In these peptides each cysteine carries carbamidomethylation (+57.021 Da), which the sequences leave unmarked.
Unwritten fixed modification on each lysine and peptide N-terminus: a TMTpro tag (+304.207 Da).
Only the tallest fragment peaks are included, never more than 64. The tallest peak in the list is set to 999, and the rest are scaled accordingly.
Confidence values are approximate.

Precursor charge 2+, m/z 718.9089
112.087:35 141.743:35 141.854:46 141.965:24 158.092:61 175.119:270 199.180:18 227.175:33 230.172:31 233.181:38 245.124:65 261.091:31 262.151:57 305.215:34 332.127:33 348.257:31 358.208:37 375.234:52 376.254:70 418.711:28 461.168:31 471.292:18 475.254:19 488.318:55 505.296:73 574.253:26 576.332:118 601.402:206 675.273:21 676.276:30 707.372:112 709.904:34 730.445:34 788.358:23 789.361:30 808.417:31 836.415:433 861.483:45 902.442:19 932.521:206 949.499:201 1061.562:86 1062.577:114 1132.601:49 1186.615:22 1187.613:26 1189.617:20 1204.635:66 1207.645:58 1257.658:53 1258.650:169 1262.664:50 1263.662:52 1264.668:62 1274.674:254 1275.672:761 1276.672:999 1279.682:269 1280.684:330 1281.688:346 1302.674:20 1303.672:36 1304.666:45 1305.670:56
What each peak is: y1 +R (175.12), y2 +S (262.15), y3 +L (375.23), y4 +L (488.32), y5 +I (601.40), y6 +E (730.45), y7 +M (861.48), y8 +A (932.52), y9 +E (1061.56), b1 +A (376.25), b2 +E (505.30), b3 +A (576.33), b4 +M (707.37), b5 +E (836.42), b6 +I (949.50), b7 +L (1062.58), y1-NH3 (158.09), y2-NH3 (245.12), y3-NH3 (358.21), y4-NH3 (471.29), a1 (348.26), a5 (808.42), prec-H2O(2+) (709.90), internal EAM (332.13), internal EAME (461.17), immonium R-NH3 (112.09), intact tag (305.22)
Shortlist:
* AEAMEILLSR: near certain, 99%
PTMs: only the fixed ones; Elemental formula: C56[13C]7H110N14[15N]2O19S; Calculated monoisotopic mass: 1435.8029 Da; Intensity explained: 38%; Cleavages seen: 9 of 9; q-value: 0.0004; Source protein: Spermatogenesis-associated serine-rich protein 2 (SPATS2, Q86XZ4); Protein's organism: Homo sapiens

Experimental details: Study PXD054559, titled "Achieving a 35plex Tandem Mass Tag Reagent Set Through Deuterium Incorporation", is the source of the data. Sample source (organism): Homo sapiens. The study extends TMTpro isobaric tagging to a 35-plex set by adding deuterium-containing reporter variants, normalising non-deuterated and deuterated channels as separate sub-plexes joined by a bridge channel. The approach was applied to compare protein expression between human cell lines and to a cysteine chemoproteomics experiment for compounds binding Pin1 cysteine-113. Sample conditions: material: cells. Protein cleavage by trypsin. Fragmented using HCD.